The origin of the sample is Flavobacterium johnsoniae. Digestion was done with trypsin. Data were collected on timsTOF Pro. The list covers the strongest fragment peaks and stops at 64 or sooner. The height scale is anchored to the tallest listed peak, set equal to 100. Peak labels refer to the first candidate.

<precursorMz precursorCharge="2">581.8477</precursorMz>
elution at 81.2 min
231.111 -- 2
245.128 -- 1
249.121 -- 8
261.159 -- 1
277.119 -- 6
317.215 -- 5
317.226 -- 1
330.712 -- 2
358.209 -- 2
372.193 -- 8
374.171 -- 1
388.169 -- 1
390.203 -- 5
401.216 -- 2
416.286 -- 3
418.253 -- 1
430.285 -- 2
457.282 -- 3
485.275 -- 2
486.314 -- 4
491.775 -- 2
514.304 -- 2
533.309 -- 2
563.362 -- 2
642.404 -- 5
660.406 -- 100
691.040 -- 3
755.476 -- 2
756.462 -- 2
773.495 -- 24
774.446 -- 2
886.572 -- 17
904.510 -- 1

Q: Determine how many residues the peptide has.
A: 10 residues long.

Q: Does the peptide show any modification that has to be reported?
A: Negative.

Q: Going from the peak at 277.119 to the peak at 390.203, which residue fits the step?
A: Difference 113.084, in line with leucine or isoleucine (L/I) (residue mass 113.084).

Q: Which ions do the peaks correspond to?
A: 317.215 [y_3] | 416.286 [y_4] | 563.362 [y_5] | 660.406 [y_6] | 330.712 [y_6²⁺] | 773.495 [y_7] | 886.572 [y_8] | 277.119 [b_2] | 390.203 [b_3] | 756.462 [y_7-NH3] | 372.193 [b_3-H2O] | 485.275 [b_4-H2O] | 249.121 [a_2] | 245.128 [internal PF] | 261.159 [internal FL] | 401.216 [internal PFVG] | 457.282 [internal IPFV] | 514.304 [internal PFVGL]

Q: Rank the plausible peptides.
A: EFLIPFVGLK (confidence 0.99)

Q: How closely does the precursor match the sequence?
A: The theoretical m/z is 581.8472, which gives an error of +0.9 ppm.

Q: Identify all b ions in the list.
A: b2 and b3.

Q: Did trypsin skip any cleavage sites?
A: It has none.

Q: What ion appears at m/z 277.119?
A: The ion b_2 accounts for m/z 277.119: the first 2 residues (EF), charge 1+.